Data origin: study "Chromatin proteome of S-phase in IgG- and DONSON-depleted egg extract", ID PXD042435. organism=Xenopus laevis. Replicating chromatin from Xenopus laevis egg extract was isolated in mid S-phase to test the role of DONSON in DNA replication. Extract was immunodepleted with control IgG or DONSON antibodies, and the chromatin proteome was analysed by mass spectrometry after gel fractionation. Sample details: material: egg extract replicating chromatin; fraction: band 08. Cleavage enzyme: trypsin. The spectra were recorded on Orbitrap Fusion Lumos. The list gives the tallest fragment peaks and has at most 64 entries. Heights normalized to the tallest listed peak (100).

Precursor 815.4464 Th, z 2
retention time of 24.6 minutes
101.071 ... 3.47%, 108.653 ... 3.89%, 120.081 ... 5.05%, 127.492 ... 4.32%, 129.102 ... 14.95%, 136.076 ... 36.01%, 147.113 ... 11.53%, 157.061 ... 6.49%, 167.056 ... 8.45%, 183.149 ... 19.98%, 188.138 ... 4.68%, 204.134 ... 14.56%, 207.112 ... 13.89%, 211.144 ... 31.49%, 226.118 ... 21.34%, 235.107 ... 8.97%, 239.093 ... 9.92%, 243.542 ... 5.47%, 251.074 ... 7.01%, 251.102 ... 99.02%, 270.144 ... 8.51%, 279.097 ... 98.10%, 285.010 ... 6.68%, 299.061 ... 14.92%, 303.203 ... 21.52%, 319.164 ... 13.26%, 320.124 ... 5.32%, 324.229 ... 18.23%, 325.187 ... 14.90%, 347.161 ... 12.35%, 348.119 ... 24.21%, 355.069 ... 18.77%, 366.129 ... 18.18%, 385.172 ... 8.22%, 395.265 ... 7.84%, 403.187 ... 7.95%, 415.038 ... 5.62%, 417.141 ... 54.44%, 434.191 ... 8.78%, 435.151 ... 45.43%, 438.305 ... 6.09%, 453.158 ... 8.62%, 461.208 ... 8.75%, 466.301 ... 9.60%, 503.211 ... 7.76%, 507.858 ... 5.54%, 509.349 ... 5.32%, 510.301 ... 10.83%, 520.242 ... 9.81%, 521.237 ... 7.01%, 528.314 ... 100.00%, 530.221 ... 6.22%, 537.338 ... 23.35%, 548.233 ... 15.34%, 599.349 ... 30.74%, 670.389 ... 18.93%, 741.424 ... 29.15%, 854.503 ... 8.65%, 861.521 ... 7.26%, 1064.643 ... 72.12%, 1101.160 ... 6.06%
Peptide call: DYSSLPLLAAAPQVGK, very high, 99%
Mods: none; Molecular formula: C74H120N18O23; Cleavages seen: 12 of 15; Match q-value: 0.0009; Observed mass: 1628.878 Da; Order taken from the database: D1-Y2, P6-L7, P12-Q13
Fragment ions:
101.071 ... 3.47% imm(Q), 108.653 ... 3.89% ?, 120.081 ... 5.05% ?, 127.492 ... 4.32% ?, 129.102 ... 14.95% y1-H2O, 136.076 ... 36.01% imm(Y), 147.113 ... 11.53% y1, 157.061 ... 6.49% ?, 167.056 ... 8.45% ?, 183.149 ... 19.98% int LP-CO, 188.138 ... 4.68% ?, 204.134 ... 14.56% y2, 207.112 ... 13.89% ?, 211.144 ... 31.49% int LP, 226.118 ... 21.34% int PQ, 235.107 ... 8.97% ?, 239.093 ... 9.92% ?, 243.542 ... 5.47% ?, 251.074 ... 7.01% ?, 251.102 ... 99.02% a2, 270.144 ... 8.51% ?, 279.097 ... 98.10% b2, 285.010 ... 6.68% ?, 299.061 ... 14.92% ?, 303.203 ... 21.52% y3, 319.164 ... 13.26% ?, 320.124 ... 5.32% ?, 324.229 ... 18.23% int LPL, 325.187 ... 14.90% int PQV, 347.161 ... 12.35% ?, 348.119 ... 24.21% b3-H2O, 355.069 ... 18.77% ?, 366.129 ... 18.18% b3, 385.172 ... 8.22% ?, 395.265 ... 7.84% int PLLA, 403.187 ... 7.95% ?, 415.038 ... 5.62% ?, 417.141 ... 54.44% ?, 434.191 ... 8.78% ?, 435.151 ... 45.43% b4-H2O, 438.305 ... 6.09% ?, 453.158 ... 8.62% b4, 461.208 ... 8.75% ?, 466.301 ... 9.60% int PLLAA, 503.211 ... 7.76% ?, 507.858 ... 5.54% ?, 509.349 ... 5.32% ?, 510.301 ... 10.83% ?, 520.242 ... 9.81% ?, 521.237 ... 7.01% ?, 528.314 ... 100.00% y5, 530.221 ... 6.22% ?, 537.338 ... 23.35% int PLLAAA, 548.233 ... 15.34% b5-H2O, 599.349 ... 30.74% y6, 670.389 ... 18.93% y7, 741.424 ... 29.15% y8, 854.503 ... 8.65% y9, 861.521 ... 7.26% ?, 1064.643 ... 72.12% y11, 1101.160 ... 6.06% ?